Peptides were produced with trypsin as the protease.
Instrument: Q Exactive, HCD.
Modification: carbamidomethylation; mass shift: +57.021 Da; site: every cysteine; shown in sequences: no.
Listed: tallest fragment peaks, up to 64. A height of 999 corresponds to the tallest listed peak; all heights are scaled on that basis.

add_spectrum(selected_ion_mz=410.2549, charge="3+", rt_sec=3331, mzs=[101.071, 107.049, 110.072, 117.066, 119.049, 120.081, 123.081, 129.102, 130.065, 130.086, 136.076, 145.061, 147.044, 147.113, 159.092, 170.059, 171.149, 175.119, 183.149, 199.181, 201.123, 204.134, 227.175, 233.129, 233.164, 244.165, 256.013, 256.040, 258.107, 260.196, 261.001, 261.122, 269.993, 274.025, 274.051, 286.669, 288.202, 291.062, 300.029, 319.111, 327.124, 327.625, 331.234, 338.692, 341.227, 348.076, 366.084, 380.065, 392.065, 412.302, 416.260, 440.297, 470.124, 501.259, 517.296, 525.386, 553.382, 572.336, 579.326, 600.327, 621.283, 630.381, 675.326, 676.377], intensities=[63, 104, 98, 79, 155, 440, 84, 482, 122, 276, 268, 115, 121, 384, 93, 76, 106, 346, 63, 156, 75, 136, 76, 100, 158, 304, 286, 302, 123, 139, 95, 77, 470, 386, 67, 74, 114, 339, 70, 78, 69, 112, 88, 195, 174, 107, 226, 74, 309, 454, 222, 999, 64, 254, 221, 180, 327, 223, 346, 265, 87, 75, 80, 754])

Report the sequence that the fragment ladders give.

The precursor sits at m/z 410.2549 with charge 3+, so the neutral mass is 1227.743 Da.

The y series is read from the C-terminus and starts from water plus a proton (19.018):
y1 175.119: +156.101 = R
y2 288.202: +113.083 = L/I
y3 416.260: +128.058 = Q
y4 579.326: +163.066 = Y
y5 676.377: +97.051 = P
The gap from the last y ion to the whole peptide (MH+) is 552.37, which corresponds to a stretch that the mass alone does not identify

b ions read from the N-terminal end; the starting point is a proton (1.007):
b 341.227: +340.220 = a stretch that the mass alone does not identify
b 440.297: +99.070 = V
b 553.382: +113.085 = L/I

So far the sequence reads <340.220>VLPYQLR, with masses in place of the unread parts. L = Leu or Ile.

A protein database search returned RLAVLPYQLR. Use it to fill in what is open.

340.220 = RLA (calculated 340.222)
The whole peptide comes to 1227.745 Da, against 1227.743 measured.

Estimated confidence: 0.99
Annotated peaks: b(4) at 440.297; y(5) at 676.377; a(4) at 412.302; y(1) at 175.119; y(4) at 579.326; b(5) at 553.382; imm. Y at 136.076; y(3) at 416.260; y(5)²⁺ at 338.692; a(5) at 525.386; b(3) at 341.227; y(2) at 288.202; imm. Q at 101.071